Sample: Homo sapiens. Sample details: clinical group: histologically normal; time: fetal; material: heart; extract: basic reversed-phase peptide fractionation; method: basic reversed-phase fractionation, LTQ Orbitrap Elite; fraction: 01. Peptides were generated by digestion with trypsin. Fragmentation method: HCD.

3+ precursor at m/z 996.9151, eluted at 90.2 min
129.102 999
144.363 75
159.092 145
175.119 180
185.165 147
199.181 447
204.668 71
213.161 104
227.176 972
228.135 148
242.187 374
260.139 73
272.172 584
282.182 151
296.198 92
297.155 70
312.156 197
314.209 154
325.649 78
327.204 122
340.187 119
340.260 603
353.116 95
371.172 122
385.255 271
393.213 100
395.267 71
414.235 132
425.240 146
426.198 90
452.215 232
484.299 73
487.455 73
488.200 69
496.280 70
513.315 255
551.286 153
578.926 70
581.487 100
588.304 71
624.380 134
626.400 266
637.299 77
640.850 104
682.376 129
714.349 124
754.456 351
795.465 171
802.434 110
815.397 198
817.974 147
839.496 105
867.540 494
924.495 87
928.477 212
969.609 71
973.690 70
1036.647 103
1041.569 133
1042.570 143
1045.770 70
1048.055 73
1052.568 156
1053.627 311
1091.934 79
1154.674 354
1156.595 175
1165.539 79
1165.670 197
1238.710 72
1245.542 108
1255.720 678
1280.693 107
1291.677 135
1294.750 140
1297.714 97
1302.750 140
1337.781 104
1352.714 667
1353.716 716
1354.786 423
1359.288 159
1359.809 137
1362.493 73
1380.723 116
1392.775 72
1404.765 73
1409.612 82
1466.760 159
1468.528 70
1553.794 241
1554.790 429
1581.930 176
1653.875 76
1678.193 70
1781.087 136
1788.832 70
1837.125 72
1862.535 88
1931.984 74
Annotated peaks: 1255.720 is y10 | 272.172 is y2 | 867.540 is y7 | 1354.786 is y11 | 242.187 is b2 | 1154.674 is y9 | 754.456 is y6 | 1053.627 is y8 | 385.255 is y3 | 626.400 is y5 | 513.315 is y4 | 1165.670 is b10 | 175.119 is y1 | 1581.930 is y13 | 1359.288 is b23++ | 314.209 is internal LVT | 282.182 is b5-H2O++ | 817.974 is b14++ | 159.092 is imm W | 1302.750 is b22++ | 1294.750 is b11 | 682.376 is internal PEIKDV | 327.204 is internal NLV | 340.187 is internal PEI | 839.496 is y14-NH3++ | 1337.781 is y11-NH3 | 1036.647 is b9 | 296.198 is internal LVT-H2O | 1238.710 is b21++ | 496.280 is y4-NH3
Hits: {"LKPEIKDVIEQ(+0.98)LNLVTTWLQLQIPR": "60%", "LKPEIKDVIEQLNLVTTWLQLQIPR with an M+1 precursor": "25%"}
The 1 Da shift has two readings: isotope or deamidation.
Organism: Homo sapiens | Neutral mass: 2987.723 Da